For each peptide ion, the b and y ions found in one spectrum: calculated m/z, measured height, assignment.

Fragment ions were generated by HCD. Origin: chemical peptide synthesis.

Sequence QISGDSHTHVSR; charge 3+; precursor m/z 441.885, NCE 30
<175.119, 600> y1, <242.150, 300> b2, <249.643, 500> y4(2+), <262.151, 1000> y2, <300.167, 600> y5(2+), <361.219, 1300> y3, <368.696, 1000> y6(2+), <412.212, 3301> y7(2+), <469.726, 1300> y8(2+), <498.236, 2000> y9(2+),
<498.278, 1500> y4, <541.752, 10000> y10(2+), <598.294, 400> y11(2+), <599.326, 2900> y5, <736.385, 400> y6, <823.417, 200> y7

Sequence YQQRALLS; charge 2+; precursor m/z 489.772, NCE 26
<106.050, 1100> y1, <219.134, 2600> y2, <292.129, 1700> b2, <324.167, 600> b5(2+), <380.709, 3000> b6(2+), <408.240, 200> y7(2+), <437.251, 1500> b7(2+), <559.356, 600> y5, <576.289, 500> b4, <647.326, 1400> b5,
<687.415, 5200> y6, <760.410, 10000> b6, <815.473, 600> y7, <873.494, 2100> b7

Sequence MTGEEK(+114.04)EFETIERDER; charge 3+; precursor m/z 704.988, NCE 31
<175.119, 700> y1, <233.095, 1500> b2, <290.117, 100> b3, <304.162, 4500> y2, <419.159, 200> b4, <459.736, 500> y7(2+), <524.257, 300> y8(2+), <575.290, 100> y4, <597.791, 1200> y9(2+), <662.312, 2300> y10(2+),
<705.316, 3000> b11(2+), <783.381, 2400> y11(2+), <790.340, 100> b6, <847.903, 3301> y12(2+), <905.402, 800> b14(2+), <912.424, 1801> y13(2+), <918.464, 100> y7, <940.935, 10000> y14(2+), <991.458, 5400> y15(2+)

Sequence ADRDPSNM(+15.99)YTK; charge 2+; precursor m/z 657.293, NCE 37
<147.113, 6758> y1, <248.160, 7974> y2, <343.172, 1892> b3, <378.667, 3242> b7(2+), <411.224, 1892> y3, <452.185, 2703> b8(2+), <458.199, 10000> b4, <555.252, 811> b5, <564.261, 811> y9(2+), <642.284, 2297> b6,
<756.327, 9053> b7, <856.387, 1757> y7, <903.362, 3379> b8, <1066.426, 811> b9, <1167.474, 811> b10

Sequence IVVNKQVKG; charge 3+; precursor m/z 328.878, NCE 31
<204.134, 5601> y2, <213.160, 1801> b2, <216.134, 300> y4(2+), <280.182, 500> y5(2+), <303.203, 2200> y3, <337.203, 4500> y6(2+), <386.737, 4099> y7(2+), <431.261, 2600> y4, <436.272, 1300> y8(2+), <559.356, 4500> y5,
<673.399, 10000> y6, <772.468, 2300> y7

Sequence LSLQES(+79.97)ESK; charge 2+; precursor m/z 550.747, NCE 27
<147.113, 7700> y1, <201.123, 10000> b2, <234.145, 2400> y2, <314.207, 600> b3, <363.187, 800> y3, <394.147, 1100> y6(2+), <442.266, 1100> b4, <450.689, 6099> y7(2+), <494.205, 1600> y8(2+), <530.186, 2000> y4,
<571.309, 600> b5, <659.228, 2900> y5, <787.287, 1700> y6, <900.371, 9199> y7, <987.403, 9800> y8

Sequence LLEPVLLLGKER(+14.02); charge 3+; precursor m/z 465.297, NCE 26
<189.135, 200> y1, <227.175, 3000> b2, <308.692, 300> y5(2+), <318.177, 100> y2, <356.218, 400> b3, <365.235, 400> y6(2+), <421.777, 1100> y7(2+), <446.272, 200> y3, <471.311, 700> y8(2+), <503.294, 2100> y4,
<519.837, 10000> y9(2+), <552.339, 300> b5, <584.358, 6802> y10(2+), <616.378, 1899> y5, <640.900, 3201> y11(2+), <665.423, 300> b6, <729.462, 1300> y6, <778.507, 100> b7, <842.546, 1200> y7, <941.614, 300> y8,
<1038.667, 300> y9

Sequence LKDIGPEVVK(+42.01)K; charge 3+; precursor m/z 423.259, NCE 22
<147.113, 600> y1, <208.647, 600> y3(2+), <242.186, 700> b2, <258.181, 2100> y4(2+), <312.689, 1400> b6(2+), <317.218, 2900> y2, <357.213, 800> b3, <371.229, 7798> y6(2+), <377.211, 4299> b7(2+), <399.740, 1899> y7(2+),
<416.287, 10000> y3, <426.745, 900> b8(2+), <470.297, 1100> b4, <513.795, 100> y9(2+), <515.355, 10000> y4, <527.319, 5698> b5, <577.843, 6499> y10(2+), <624.372, 300> b6, <644.398, 4600> y5, <741.451, 800> y6,
<753.414, 5098> b7, <798.472, 800> y7, <852.483, 800> b8

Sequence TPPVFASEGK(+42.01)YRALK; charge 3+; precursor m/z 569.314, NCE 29
<147.113, 300> y1, <199.108, 1100> b2, <296.160, 100> b3, <439.266, 200> y7(2+), <547.304, 300> y9(2+), <582.822, 400> y10(2+), <650.398, 200> y5, <656.356, 2500> y11(2+), <705.891, 900> y12(2+), <754.417, 10000> y13(2+),
<802.943, 400> y14(2+), <877.525, 500> y7, <1006.568, 200> y8, <1093.600, 500> y9, <1164.637, 300> y10, <1311.706, 400> y11

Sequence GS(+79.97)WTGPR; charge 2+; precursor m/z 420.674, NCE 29
<175.119, 700> y1, <225.027, 100> b2, <272.172, 500> y2, <329.193, 4500> y3, <430.241, 10000> y4, <616.320, 600> y5

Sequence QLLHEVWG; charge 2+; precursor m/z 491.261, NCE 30
<242.150, 920> b2, <262.119, 10000> y2, <311.171, 1265> b5(2+), <355.234, 345> b3, <360.706, 575> b6(2+), <361.187, 230> y3, <453.745, 345> b7(2+), <490.230, 115> y4, <492.293, 1035> b4, <621.336, 5630> b5,
<627.289, 345> y5, <720.404, 8276> b6, <740.373, 460> y6, <853.457, 115> y7